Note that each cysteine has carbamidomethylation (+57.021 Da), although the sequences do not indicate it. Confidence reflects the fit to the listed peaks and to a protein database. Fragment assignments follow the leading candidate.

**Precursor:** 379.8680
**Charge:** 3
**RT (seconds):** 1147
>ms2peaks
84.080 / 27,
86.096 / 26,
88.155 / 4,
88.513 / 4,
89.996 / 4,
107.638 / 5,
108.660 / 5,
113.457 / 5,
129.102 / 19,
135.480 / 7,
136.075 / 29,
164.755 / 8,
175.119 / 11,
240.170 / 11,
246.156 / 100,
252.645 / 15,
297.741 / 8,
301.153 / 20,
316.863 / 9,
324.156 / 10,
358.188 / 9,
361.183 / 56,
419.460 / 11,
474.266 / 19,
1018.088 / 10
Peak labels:
y1: 175.119
y2: 246.156
y3: 361.183
y4: 474.266
b2 2+: 129.102
b2-NH3: 240.170
b5-NH3 2+: 324.156
imm. K-NH3: 84.080
imm. L/I: 86.096
imm. Y: 136.075
Suggested sequence: KKEYDLDAR, near certain, 99%
Formula: C49H80N14O17
Error: -0.4 ppm
Explained intensity: 71%
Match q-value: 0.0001
Source protein: Na(+)-translocating NADH-quinone reductase subunit A (nqrA, A0A2M8TJM8)
Organism: Prevotella intermedia
Neutral mass: 1136.582 Da
Order not shown by the fragments: E3-D5

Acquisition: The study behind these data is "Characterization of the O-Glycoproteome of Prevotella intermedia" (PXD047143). The sample was prepared from Prevotella intermedia ATCC 25611 = DSM 20706. Conditions of this sample: strain: ATCC 25611. Digestion of the proteins employed trypsin. MS instrument: Orbitrap Fusion Lumos.